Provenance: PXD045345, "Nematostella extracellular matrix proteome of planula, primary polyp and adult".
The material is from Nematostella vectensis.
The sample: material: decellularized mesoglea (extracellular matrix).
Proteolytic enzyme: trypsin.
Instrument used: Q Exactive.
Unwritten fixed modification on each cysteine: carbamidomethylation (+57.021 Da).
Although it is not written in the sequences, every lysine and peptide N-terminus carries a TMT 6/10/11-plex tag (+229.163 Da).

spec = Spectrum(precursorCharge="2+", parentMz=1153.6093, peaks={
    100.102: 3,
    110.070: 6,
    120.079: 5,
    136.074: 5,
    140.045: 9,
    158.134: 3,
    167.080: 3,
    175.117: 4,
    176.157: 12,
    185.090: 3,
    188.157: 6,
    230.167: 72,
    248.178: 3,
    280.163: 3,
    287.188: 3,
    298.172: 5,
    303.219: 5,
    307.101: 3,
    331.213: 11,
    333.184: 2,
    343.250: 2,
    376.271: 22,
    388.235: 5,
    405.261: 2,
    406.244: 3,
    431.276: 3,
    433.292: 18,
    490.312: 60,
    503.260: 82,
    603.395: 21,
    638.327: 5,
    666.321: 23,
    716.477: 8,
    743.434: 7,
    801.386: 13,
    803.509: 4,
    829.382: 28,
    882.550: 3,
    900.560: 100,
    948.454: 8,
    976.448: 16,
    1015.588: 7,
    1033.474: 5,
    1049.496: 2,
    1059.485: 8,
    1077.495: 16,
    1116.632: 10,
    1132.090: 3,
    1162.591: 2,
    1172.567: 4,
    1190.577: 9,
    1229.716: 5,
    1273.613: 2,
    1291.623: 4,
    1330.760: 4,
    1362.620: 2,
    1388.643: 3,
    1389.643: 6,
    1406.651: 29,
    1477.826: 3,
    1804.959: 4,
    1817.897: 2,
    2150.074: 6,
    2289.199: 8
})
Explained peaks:
| m/z | ion |
|---|---|
| 376.271 | y1 |
| 433.292 | y2 |
| 490.312 | y3 |
| 603.395 | y4 |
| 716.477 | y5 |
| 803.509 | y6 |
| 900.560 | y7 |
| 1015.588 | y8 |
| 1116.632 | y9 |
| 1229.716 | y10 |
| 1330.760 | y11 |
| 1477.826 | y12 |
| 331.213 | b1 |
| 388.235 | b2 |
| 503.260 | b3 |
| 666.321 | b4 |
| 829.382 | b5 |
| 976.448 | b6 |
| 1077.495 | b7 |
| 1190.577 | b8 |
| 1291.623 | b9 |
| 1406.651 | b10 |
| 882.550 | y7-H2O |
| 1059.485 | b7-H2O |
| 1172.567 | b8-H2O |
| 1273.613 | b9-H2O |
| 1388.643 | b10-H2O |
| 303.219 | a1 |
| 638.327 | a4 |
| 801.386 | a5 |
| 948.454 | a6 |
| 1049.496 | a7 |
| 1162.591 | a8 |
| 167.080 | int. PS-H2O |
| 185.090 | int. PS |
| 280.163 | int. PSL-H2O |
| 298.172 | int. PSL |
| 120.079 | imm(F) |
| 136.074 | imm(Y) |
| 230.167 | intact tag |
Peptide: TGDYYFTITDPSLIGGK
Certainty: very high, 99%
Close rivals: none
Mods: only the fixed ones | Formula: C101[13C]8H166N20[15N]2O32 | Error: -9.0 ppm | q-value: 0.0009 | Termini: one end was not made by the enzyme | Order not shown by the fragments: none